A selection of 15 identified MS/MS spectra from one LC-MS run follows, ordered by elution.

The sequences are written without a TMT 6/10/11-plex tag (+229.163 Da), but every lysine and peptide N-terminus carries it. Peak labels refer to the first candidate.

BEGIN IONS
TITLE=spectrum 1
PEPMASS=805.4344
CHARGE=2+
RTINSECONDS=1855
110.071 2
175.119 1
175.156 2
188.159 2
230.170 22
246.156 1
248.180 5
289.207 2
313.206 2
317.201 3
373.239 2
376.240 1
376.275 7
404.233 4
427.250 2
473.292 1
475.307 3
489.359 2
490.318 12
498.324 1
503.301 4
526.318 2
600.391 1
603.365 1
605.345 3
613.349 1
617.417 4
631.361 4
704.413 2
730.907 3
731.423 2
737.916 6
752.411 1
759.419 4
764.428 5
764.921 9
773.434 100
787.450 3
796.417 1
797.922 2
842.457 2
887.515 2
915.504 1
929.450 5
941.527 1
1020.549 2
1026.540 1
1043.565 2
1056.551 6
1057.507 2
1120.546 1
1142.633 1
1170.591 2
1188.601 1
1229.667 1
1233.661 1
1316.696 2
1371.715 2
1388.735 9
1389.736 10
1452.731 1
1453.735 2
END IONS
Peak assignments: 376.275 [y1], 489.359 [y2], 617.417 [y3], 1020.549 [y7], 1233.661 [y9], 600.391 [y3-NH3], 915.504 [y6-H2O], 427.250 [b2-CH4SO], 526.318 [b3-CH4SO], 613.349 [b4-CH4SO], 929.450 [b7-CH4SO], 1057.507 [b8-CH4SO], 1170.591 [b9-CH4SO], 773.434 [p-CH4SO++], 230.170 [cleaved tag]
ID: M(+15.99)NVSNSDQIK
Estimated confidence: highly likely, 90%
Taxon: Plasmodium falciparum | Order not shown by the fragments: N2-V3, S4-D7

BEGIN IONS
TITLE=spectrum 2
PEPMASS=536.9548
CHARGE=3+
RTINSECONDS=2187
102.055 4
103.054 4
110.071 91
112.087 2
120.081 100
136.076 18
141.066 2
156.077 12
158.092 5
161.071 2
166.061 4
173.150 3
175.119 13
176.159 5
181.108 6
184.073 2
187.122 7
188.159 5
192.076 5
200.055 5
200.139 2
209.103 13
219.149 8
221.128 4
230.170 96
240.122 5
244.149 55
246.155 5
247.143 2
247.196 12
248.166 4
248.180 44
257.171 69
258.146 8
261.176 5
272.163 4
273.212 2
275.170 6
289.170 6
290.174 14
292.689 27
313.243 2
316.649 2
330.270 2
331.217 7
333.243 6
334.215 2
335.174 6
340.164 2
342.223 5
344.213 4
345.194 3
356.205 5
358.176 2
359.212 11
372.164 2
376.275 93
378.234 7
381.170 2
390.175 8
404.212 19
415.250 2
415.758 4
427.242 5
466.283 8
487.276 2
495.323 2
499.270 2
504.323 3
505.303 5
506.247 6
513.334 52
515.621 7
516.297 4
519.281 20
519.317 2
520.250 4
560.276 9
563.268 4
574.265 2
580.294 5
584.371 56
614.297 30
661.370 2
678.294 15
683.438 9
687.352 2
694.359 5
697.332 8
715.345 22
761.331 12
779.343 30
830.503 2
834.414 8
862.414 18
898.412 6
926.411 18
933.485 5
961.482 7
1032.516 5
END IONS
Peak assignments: 376.275 [y1], 513.334 [y2], 257.171 [y2++], 584.371 [y3], 292.689 [y3++], 683.438 [y4], 342.223 [y4++], 830.503 [y5], 415.758 [y5++], 466.283 [y6++], 359.212 [b1], 506.247 [b2], 563.268 [b3], 678.294 [b4], 779.343 [b5], 926.411 [b6], 495.323 [y2-H2O], 499.270 [b3-CH4SO], 614.297 [b4-CH4SO], 715.345 [b5-CH4SO], 761.331 [b5-H2O], 862.414 [b6-CH4SO], 961.482 [b7-CH4SO], 1032.516 [b8-CH4SO], 331.217 [a1], 898.412 [a6], 515.621 [p-CH4SO+++], 181.108 [int. AH-CO], 209.103 [int. AH], 219.149 [int. FV-CO], 247.143 [int. FV], 102.055 [imm E], 110.071 [imm H], 120.081 [imm F], 230.170 [cleaved tag]
ID: EM(+15.99)GDTFVAHK
Estimated confidence: almost certain, 99%
Order not shown by the fragments: none

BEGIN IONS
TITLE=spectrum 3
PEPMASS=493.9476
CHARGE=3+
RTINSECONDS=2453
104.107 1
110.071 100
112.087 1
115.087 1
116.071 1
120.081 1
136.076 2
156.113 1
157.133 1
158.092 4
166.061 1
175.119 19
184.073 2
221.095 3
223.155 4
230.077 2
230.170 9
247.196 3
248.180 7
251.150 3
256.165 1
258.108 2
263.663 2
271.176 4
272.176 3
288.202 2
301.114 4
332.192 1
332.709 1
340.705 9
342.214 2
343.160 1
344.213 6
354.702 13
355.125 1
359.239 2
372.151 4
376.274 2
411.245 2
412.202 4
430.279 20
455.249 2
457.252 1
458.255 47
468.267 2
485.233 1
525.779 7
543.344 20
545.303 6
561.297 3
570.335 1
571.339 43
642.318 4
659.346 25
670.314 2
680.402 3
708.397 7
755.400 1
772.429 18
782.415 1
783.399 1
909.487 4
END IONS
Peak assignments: 175.119 [y1], 288.202 [y2], 359.239 [y3], 430.279 [y4], 545.303 [y5], 659.346 [y6], 772.429 [y7], 909.487 [y8], 455.249 [y8++], 344.213 [b1], 458.255 [b2], 571.339 [b3], 708.397 [b4], 354.702 [b4++], 411.245 [b5++], 468.267 [b6++], 525.779 [b7++], 561.297 [b8++], 158.092 [y1-NH3], 271.176 [y2-NH3], 342.214 [y3-NH3], 642.318 [y6-NH3], 755.400 [y7-NH3], 543.344 [a3], 680.402 [a4], 223.155 [int. IH-CO], 230.077 [int. ND], 251.150 [int. IH], 256.165 [int. AAI], 258.108 [int. DAA], 301.114 [int. NDA], 343.160 [int. IND], 372.151 [int. NDAA], 110.071 [imm H], 112.087 [imm R-NH3], 230.170 [cleaved tag]
ID: NNIHINDAAIR
Estimated confidence: almost certain, 99%
Taxon: Plasmodium falciparum | Order not shown by the fragments: none

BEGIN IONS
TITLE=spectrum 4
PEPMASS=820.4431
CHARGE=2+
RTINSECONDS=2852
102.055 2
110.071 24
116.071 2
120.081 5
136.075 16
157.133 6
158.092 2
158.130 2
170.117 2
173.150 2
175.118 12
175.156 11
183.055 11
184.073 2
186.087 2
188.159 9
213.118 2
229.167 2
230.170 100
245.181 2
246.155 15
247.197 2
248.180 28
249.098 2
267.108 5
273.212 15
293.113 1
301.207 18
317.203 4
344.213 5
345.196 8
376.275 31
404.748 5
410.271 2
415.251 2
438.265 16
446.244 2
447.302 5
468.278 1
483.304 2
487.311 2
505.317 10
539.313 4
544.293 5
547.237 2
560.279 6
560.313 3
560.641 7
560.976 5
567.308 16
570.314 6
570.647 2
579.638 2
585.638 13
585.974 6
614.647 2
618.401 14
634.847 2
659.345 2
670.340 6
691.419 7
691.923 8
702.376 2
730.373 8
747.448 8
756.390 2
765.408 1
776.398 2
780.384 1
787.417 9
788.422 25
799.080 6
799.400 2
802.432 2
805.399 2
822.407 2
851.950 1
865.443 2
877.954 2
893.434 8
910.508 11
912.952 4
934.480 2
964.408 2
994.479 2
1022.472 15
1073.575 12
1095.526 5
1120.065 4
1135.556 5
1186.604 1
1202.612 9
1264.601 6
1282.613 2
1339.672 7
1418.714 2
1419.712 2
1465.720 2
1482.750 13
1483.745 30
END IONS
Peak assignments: 376.275 [y1], 505.317 [y2], 618.401 [y3], 747.448 [y4], 910.508 [y5], 1073.575 [y6], 1202.612 [y7], 1339.672 [y8], 670.340 [y8++], 301.207 [b1], 438.265 [b2], 567.308 [b3], 730.373 [b4], 893.434 [b5], 1022.472 [b6], 1135.556 [b7], 1264.601 [b8], 487.311 [y2-H2O], 273.212 [a1], 410.271 [a2], 539.313 [a3], 702.376 [a4], 865.443 [a5], 994.479 [a6], 102.055 [imm E], 110.071 [imm H], 136.075 [imm Y], 230.170 [cleaved tag]
ID: AHEYYEIEK
Estimated confidence: almost certain, 99%
Taxon: Plasmodium falciparum | Order not shown by the fragments: none

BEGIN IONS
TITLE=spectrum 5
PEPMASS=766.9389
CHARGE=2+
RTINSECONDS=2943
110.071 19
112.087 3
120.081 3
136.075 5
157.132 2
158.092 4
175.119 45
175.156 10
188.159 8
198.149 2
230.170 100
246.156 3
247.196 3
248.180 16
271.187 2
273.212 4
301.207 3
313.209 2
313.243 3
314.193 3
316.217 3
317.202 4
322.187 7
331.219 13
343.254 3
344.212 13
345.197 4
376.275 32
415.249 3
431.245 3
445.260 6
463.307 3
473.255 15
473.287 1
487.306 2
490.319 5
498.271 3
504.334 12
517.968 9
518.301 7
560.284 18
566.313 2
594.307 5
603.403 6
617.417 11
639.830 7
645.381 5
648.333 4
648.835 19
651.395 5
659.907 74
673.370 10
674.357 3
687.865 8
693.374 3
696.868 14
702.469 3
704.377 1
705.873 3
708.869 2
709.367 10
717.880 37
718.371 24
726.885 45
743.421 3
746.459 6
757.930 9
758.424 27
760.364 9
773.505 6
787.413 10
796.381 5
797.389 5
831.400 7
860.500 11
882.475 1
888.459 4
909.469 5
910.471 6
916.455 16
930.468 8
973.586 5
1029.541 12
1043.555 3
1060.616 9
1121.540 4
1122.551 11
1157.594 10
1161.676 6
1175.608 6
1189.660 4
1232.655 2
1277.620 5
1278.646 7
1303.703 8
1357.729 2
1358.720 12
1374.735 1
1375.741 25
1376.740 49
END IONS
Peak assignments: 376.275 [y1], 504.334 [y2], 617.417 [y3], 746.459 [y4], 860.500 [y5], 973.586 [y6], 1060.616 [y7], 1189.660 [y8], 344.212 [b1], 473.255 [b2], 560.284 [b3], 673.370 [b4], 787.413 [b5], 916.455 [b6], 1029.541 [b7], 1157.594 [b8], 316.217 [a1], 445.260 [a2], 888.459 [a6], 757.930 [p-H2O++], 758.424 [p-NH3++], 230.170 [cleaved tag]
ID: NESINELQK
Estimated confidence: almost certain, 99%
Order not shown by the fragments: none

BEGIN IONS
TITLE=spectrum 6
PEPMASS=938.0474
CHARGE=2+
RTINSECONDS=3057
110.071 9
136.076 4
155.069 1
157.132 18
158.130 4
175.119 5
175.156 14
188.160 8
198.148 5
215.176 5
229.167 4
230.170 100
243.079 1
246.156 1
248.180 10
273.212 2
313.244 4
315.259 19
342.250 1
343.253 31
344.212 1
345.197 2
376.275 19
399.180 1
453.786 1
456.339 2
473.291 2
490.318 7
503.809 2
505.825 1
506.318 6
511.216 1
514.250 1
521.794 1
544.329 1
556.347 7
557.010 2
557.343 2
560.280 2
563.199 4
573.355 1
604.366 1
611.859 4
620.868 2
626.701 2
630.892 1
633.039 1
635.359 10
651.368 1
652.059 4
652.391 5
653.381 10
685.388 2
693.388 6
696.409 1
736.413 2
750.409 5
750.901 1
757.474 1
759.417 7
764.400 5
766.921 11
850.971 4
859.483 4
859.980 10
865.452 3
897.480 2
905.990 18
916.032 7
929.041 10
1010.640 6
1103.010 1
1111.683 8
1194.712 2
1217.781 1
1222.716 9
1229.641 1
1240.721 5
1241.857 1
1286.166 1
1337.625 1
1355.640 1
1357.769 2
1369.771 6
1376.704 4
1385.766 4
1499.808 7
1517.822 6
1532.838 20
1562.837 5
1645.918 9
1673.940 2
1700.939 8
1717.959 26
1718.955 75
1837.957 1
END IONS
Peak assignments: 376.275 [y1], 490.318 [y2], 653.381 [y3], 1010.640 [y4], 505.825 [y4++], 1111.683 [y5], 556.347 [y5++], 1240.721 [y6], 620.868 [y6++], 1369.771 [y7], 685.388 [y7++], 1532.838 [y8], 766.921 [y8++], 343.253 [b1], 506.318 [b2], 635.359 [b3], 764.400 [b4], 865.452 [b5], 1222.716 [b6], 611.859 [b6++], 1385.766 [b7], 693.388 [b7++], 1499.808 [b8], 750.409 [b8++], 473.291 [y2-NH3], 315.259 [a1], 1194.712 [a6], 1357.769 [a7], 929.041 [p-H2O++], 736.413 [int. TKYN], 136.076 [imm Y], 230.170 [cleaved tag]
ID: IYEETKYNK
Estimated confidence: almost certain, 99%
Order not shown by the fragments: none

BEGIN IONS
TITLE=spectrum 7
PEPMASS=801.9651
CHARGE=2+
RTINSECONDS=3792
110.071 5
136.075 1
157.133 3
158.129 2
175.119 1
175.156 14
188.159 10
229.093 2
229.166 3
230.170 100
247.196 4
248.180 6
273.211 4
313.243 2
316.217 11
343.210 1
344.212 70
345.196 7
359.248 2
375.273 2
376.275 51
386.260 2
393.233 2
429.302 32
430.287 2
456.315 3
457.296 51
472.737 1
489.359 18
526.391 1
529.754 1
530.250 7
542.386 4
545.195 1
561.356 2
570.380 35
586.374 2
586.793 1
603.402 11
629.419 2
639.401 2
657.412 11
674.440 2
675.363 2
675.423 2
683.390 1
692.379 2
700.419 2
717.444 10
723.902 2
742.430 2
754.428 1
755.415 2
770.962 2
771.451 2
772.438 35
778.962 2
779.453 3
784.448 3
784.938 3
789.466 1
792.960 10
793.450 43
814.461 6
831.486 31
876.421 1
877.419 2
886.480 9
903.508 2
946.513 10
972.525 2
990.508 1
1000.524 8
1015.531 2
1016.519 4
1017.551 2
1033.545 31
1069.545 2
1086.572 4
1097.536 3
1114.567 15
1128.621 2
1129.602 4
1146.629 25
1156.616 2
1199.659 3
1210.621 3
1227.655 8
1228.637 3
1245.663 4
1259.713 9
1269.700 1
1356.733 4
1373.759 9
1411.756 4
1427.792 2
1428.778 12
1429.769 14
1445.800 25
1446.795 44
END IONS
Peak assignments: 376.275 [y1], 489.359 [y2], 603.402 [y3], 717.444 [y4], 831.486 [y5], 946.513 [y6], 1033.545 [y7], 1146.629 [y8], 1259.713 [y9], 344.212 [b1], 457.296 [b2], 570.380 [b3], 657.412 [b4], 772.438 [b5], 886.480 [b6], 1000.524 [b7], 1114.567 [b8], 1227.655 [b9], 359.248 [y1-NH3], 586.374 [y3-NH3], 700.419 [y4-NH3], 814.461 [y5-NH3], 1015.531 [y7-H2O], 1016.519 [y7-NH3], 1128.621 [y8-H2O], 1129.602 [y8-NH3], 639.401 [b4-H2O], 754.428 [b5-H2O], 755.415 [b5-NH3], 1097.536 [b8-NH3], 1210.621 [b9-NH3], 316.217 [a1], 429.302 [a2], 542.386 [a3], 629.419 [a4], 972.525 [a7], 1086.572 [a8], 1199.659 [a9], 792.960 [p-H2O++], 793.450 [p-NH3++], 229.093 [int. NN], 230.170 [cleaved tag]
ID: NILSDNNNLK
Estimated confidence: almost certain, 99%
Taxon: Plasmodium falciparum | Order not shown by the fragments: none

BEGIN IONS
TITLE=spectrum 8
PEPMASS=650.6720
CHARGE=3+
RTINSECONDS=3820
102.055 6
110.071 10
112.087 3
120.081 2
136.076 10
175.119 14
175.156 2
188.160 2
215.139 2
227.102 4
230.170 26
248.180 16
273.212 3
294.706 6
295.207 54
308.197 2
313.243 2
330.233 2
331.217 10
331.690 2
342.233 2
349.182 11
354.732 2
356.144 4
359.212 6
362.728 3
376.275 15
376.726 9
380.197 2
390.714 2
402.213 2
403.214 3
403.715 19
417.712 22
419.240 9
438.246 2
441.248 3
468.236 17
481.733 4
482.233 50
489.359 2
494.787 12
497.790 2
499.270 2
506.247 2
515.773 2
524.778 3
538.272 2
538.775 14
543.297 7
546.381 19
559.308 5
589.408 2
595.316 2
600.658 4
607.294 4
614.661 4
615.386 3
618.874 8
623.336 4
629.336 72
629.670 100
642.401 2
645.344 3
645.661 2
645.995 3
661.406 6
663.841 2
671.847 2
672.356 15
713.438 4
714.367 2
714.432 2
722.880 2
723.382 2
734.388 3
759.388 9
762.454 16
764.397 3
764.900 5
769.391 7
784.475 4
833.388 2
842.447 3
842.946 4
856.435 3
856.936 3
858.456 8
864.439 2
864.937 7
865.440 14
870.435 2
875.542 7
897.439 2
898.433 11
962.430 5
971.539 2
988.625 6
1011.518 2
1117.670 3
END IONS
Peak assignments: 175.119 [y1], 419.240 [y3], 331.690 [y5++], 438.246 [y7++], 494.787 [y8++], 559.308 [y9++], 672.356 [y11++], 722.880 [y12++], 359.212 [b1], 506.247 [b2], 607.294 [b3], 833.388 [b5], 962.430 [b6], 402.213 [y3-NH3], 645.344 [y5-NH3], 759.388 [y6-NH3], 380.197 [y6-NH3++], 858.456 [y7-NH3], 971.539 [y8-NH3], 663.841 [y11-NH3++], 714.367 [y12-NH3++], 543.297 [b3-CH4SO], 769.391 [b5-CH4SO], 898.433 [b6-CH4SO], 1011.518 [b7-CH4SO], 331.217 [a1], 629.336 [p-CH4SO+++], 102.055 [imm E], 112.087 [imm R-NH3], 120.081 [imm F], 230.170 [cleaved tag], 629.670 [p-CH4SO+++ iso1], 723.382 [y12++ iso1]
ID: EM(+15.99)TPEEIVNSRPFR
Estimated confidence: highly likely, 90%
Taxon: Plasmodium falciparum | Order not shown by the fragments: P4-E5, V8-N9, S10-R11, P12-F13

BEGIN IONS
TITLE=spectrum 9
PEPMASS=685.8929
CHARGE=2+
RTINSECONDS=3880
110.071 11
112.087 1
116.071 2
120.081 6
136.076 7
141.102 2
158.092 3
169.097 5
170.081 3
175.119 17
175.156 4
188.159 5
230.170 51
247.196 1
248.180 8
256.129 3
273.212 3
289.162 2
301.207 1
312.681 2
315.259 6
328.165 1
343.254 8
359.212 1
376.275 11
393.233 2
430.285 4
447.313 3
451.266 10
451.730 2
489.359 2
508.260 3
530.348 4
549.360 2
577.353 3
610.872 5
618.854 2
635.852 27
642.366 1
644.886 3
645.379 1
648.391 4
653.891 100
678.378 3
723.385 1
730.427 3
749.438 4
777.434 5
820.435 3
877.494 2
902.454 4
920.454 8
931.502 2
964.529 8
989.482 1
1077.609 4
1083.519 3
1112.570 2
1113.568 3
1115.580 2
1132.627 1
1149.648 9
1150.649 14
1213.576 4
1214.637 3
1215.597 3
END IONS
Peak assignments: 376.275 [y1], 447.313 [y2], 723.385 [y4], 343.254 [b1], 430.285 [b2], 577.353 [b3], 648.391 [b4], 777.434 [b5], 530.348 [y3-CH4SO], 730.427 [y5-CH4SO], 877.494 [y6-CH4SO], 964.529 [y7-CH4SO], 931.502 [b7-CH4SO], 315.259 [a1], 549.360 [a3], 749.438 [a5], 653.891 [p-CH4SO++], 120.081 [imm F], 230.170 [cleaved tag]
ID: ISFAEM(+15.99)AK
Estimated confidence: highly likely, 90%
Taxon: Plasmodium falciparum | Order not shown by the fragments: none

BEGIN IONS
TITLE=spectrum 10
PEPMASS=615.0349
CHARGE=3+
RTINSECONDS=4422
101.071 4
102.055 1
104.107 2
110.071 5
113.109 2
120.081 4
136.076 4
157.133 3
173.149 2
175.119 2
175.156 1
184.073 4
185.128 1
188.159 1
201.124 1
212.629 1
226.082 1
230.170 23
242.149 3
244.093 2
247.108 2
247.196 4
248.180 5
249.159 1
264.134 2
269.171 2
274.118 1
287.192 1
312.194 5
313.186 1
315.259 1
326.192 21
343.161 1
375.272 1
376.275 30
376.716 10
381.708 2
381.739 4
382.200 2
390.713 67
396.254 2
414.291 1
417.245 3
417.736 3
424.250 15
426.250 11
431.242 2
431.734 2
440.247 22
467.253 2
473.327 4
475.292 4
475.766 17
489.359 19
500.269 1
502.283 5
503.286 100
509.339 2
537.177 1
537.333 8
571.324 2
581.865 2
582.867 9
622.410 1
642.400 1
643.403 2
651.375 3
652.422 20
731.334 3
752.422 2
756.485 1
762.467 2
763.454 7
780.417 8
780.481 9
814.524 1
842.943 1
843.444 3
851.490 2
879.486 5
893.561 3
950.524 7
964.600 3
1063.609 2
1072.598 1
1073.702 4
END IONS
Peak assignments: 376.275 [y1], 489.359 [y2], 652.422 [y3], 780.481 [y4], 893.561 [y5], 964.600 [y6], 287.192 [b1], 424.250 [b2], 212.629 [b2++], 537.333 [b3], 269.171 [b3++], 651.375 [b4], 326.192 [b4++], 780.417 [b5], 390.713 [b5++], 879.486 [b6], 440.247 [b6++], 950.524 [b7], 475.766 [b7++], 1063.609 [b8], 762.467 [y4-H2O], 763.454 [y4-NH3], 381.708 [b5-H2O++], 382.200 [b5-NH3++], 431.242 [b6-H2O++], 431.734 [b6-NH3++], 467.253 [b7-NH3++], 396.254 [a2], 509.339 [a3], 752.422 [a5], 851.490 [a6], 157.133 [int. AI-CO], 185.128 [int. AI], 226.082 [int. NE-H2O], 242.149 [int. IQ], 244.093 [int. NE], 313.186 [int. AIQ], 343.161 [int. NEV], 101.071 [imm Q], 102.055 [imm E], 110.071 [imm H], 136.076 [imm Y], 230.170 [cleaved tag]
ID: GHINEVAIQYIK
Estimated confidence: almost certain, 99%
Taxon: Plasmodium falciparum | Order not shown by the fragments: none

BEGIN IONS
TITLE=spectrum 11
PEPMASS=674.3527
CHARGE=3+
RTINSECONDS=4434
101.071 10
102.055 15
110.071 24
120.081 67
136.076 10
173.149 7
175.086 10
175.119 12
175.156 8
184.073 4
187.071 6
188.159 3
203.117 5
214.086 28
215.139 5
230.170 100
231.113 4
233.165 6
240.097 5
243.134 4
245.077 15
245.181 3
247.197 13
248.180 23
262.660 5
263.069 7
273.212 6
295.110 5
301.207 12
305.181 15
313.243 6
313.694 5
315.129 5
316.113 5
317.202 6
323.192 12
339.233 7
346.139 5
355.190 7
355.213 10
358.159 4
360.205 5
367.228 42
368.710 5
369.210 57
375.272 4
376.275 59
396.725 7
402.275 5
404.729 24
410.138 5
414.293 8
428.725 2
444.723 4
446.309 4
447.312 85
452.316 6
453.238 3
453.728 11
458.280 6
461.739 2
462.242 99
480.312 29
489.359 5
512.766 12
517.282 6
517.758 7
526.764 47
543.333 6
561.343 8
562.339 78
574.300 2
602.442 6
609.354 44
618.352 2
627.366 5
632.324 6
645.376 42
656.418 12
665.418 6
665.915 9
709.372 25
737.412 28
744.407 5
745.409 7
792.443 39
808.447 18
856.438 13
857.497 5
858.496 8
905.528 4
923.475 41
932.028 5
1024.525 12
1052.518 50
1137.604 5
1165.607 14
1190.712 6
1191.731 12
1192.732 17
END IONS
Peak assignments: 376.275 [y1], 447.312 [y2], 562.339 [y3], 709.372 [y4], 355.190 [y4++], 856.438 [y5], 428.725 [y5++], 367.228 [b1], 480.312 [b2], 609.354 [b3], 305.181 [b3++], 737.412 [b4], 369.210 [b4++], 808.447 [b5], 404.729 [b5++], 923.475 [b6], 462.242 [b6++], 1052.518 [b7], 526.764 [b7++], 1165.607 [b8], 645.376 [y4-CH4SO], 323.192 [y4-CH4SO++], 792.443 [y5-CH4SO], 396.725 [y5-CH4SO++], 905.528 [y6-CH4SO], 360.205 [b4-H2O++], 453.238 [b6-H2O++], 453.728 [b6-NH3++], 517.758 [b7-H2O++], 574.300 [b8-H2O++], 339.233 [a1], 452.316 [a2], 1024.525 [a7], 1137.604 [a8], 187.071 [int. AD], 215.139 [int. IE-CO], 243.134 [int. IE], 245.077 [int. DE], 263.069 [int. M(+15.99)D], 295.110 [int. FM(+15.99)], 315.129 [int. QAD], 316.113 [int. ADE], 358.159 [int. DEL], 410.138 [int. FM(+15.99)D], 101.071 [imm Q], 102.055 [imm E], 110.071 [imm H], 120.081 [imm F], 230.170 [cleaved tag]
ID: HIEQADELFM(+15.99)DAK
Estimated confidence: almost certain, 99%
Taxon: Plasmodium falciparum | Order not shown by the fragments: none

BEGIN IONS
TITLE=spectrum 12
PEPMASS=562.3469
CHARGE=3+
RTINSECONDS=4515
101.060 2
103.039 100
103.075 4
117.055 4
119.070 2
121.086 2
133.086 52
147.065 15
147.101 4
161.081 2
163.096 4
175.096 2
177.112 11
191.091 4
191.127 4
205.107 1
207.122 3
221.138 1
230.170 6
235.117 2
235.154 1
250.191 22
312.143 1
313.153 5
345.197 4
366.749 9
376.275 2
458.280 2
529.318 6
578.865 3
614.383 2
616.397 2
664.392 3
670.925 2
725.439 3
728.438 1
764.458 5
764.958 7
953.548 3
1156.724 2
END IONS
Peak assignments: 376.275 [y1], 366.749 [y4++], 1156.724 [y8], 578.865 [y8++], 614.383 [y9++], 670.925 [y10++], 345.197 [b1], 458.280 [b2], 529.318 [b3], 725.439 [b5], 953.548 [b7], 616.397 [y3-NH3], 230.170 [cleaved tag]
ID: DIAPVIDVTRK
Estimated confidence: highly likely, 90%
Taxon: Plasmodium falciparum | Order not shown by the fragments: P4-V5, I6-D7, V8-R10

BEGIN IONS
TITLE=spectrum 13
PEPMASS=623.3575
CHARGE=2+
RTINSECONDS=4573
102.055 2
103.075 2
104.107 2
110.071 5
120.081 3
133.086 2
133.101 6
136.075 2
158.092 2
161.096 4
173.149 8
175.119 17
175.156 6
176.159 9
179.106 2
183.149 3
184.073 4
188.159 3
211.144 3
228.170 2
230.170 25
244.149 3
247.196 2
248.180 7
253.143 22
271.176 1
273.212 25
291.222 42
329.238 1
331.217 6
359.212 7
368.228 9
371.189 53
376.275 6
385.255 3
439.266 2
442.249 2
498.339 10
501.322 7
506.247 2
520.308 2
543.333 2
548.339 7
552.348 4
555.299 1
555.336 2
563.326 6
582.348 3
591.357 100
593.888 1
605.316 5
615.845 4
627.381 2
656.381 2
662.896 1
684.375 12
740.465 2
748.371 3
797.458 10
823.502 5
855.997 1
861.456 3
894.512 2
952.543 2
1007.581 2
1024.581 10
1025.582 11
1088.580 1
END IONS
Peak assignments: 175.119 [y1], 385.255 [y3], 498.339 [y4], 627.381 [y5], 740.465 [y6], 359.212 [b1], 506.247 [b2], 748.371 [b4], 861.456 [b5], 158.092 [y1-NH3], 271.176 [y2-NH3], 368.228 [y3-NH3], 823.502 [y7-CH4SO], 442.249 [b2-CH4SO], 555.336 [b3-CH4SO], 684.375 [b4-CH4SO], 797.458 [b5-CH4SO], 894.512 [b6-CH4SO], 331.217 [a1], 591.357 [p-CH4SO++], 102.055 [imm E], 230.170 [cleaved tag]
ID: EM(+15.99)IELPLR
Estimated confidence: highly likely, 90%
Taxon: Plasmodium falciparum | Order not shown by the fragments: P6-L7

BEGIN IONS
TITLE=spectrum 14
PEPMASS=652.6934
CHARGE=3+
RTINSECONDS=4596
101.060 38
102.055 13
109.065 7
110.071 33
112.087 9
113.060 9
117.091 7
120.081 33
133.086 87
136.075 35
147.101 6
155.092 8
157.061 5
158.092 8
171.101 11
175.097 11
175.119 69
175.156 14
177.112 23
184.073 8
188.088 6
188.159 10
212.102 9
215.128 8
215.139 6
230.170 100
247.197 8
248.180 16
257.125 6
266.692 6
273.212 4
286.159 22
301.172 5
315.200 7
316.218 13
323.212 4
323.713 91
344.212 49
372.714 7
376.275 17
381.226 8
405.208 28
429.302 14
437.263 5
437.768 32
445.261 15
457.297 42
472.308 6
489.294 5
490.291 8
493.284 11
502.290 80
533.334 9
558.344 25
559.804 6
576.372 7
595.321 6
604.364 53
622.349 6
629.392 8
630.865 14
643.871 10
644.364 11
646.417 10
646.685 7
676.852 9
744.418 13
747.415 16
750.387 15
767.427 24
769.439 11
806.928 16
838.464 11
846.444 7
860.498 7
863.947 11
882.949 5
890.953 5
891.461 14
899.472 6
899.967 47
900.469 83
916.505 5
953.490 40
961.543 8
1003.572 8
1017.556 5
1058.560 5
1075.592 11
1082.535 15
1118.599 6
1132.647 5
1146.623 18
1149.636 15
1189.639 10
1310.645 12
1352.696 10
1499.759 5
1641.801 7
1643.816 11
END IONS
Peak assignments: 175.119 [y1], 266.692 [y2++], 646.417 [y3], 323.713 [y3++], 381.226 [y4++], 437.768 [y5++], 1003.572 [y6], 502.290 [y6++], 1118.599 [y7], 559.804 [y7++], 1189.639 [y8], 595.321 [y8++], 1352.696 [y9], 676.852 [y9++], 1499.759 [y10], 750.387 [y10++], 806.928 [y11++], 344.212 [b1], 457.297 [b2], 604.364 [b3], 767.427 [b4], 838.464 [b5], 953.490 [b6], 1082.535 [b7], 1310.645 [b9], 158.092 [y1-NH3], 629.392 [y3-NH3], 315.200 [y3-NH3++], 744.418 [y4-NH3], 372.714 [y4-NH3++], 493.284 [y6-H2O++], 316.218 [a1], 429.302 [a2], 576.372 [a3], 646.685 [p-H2O+++], 472.308 [int. NK], 102.055 [imm E], 112.087 [imm R-NH3], 120.081 [imm F], 136.075 [imm Y], 230.170 [cleaved tag]
ID: NLFYADELDNKR
Estimated confidence: almost certain, 99%
Taxon: Plasmodium falciparum | Order not shown by the fragments: none

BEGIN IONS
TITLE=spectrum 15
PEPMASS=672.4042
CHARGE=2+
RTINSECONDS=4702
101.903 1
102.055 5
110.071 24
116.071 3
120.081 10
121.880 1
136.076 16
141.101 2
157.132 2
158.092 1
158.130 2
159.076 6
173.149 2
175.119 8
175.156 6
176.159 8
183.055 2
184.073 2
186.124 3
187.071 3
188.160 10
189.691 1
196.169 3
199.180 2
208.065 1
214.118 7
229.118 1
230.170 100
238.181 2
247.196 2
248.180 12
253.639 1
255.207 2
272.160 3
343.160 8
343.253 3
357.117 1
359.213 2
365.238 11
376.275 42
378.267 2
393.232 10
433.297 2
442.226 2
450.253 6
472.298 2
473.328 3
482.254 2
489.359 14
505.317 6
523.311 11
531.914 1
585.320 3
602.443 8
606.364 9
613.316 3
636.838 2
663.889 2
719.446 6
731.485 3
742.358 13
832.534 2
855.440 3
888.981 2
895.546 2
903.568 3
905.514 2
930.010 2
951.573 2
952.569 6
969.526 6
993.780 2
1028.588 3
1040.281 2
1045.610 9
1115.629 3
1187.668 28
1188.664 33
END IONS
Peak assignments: 376.275 [y1], 489.359 [y2], 602.443 [y3], 731.485 [y4], 951.573 [y6], 393.232 [b1], 450.253 [b2], 613.316 [b3], 742.358 [b4], 855.440 [b5], 365.238 [a1], 585.320 [a3], 663.889 [p-NH3++], 102.055 [imm E], 136.076 [imm Y], 230.170 [cleaved tag]
ID: YGYEILK
Estimated confidence: almost certain, 98%
Taxon: Plasmodium falciparum | Order not shown by the fragments: none

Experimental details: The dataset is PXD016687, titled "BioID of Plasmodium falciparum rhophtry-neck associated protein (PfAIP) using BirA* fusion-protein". Sample origin: Plasmodium falciparum. The study characterises the rhoptry protein ARO and its interacting protein AIP in Plasmodium falciparum and their role in red blood cell invasion. Proximity biotinylation (DiQ-BioID) was used: parasites expressing PfAIP-2xFKBP-GFP and a mCherry-FRB-BirA* ligase were split into rapalog-treated and untreated cultures, biotinylated proteins were enriched and compared by TMT labelling. Conditions of this sample: material: schizont-infected erythrocytes; genotype: PfAIP-2xFKBP-GFP with mCherry-FRB-BirA* ligase; extract: streptavidin enrichment of biotinylated proteins; method: TMT labelling, nanoLC-MS/MS Q Exactive Plus, positive DDA; mixed samples: rapalog-treated and untreated. Peptides were generated by digestion with trypsin.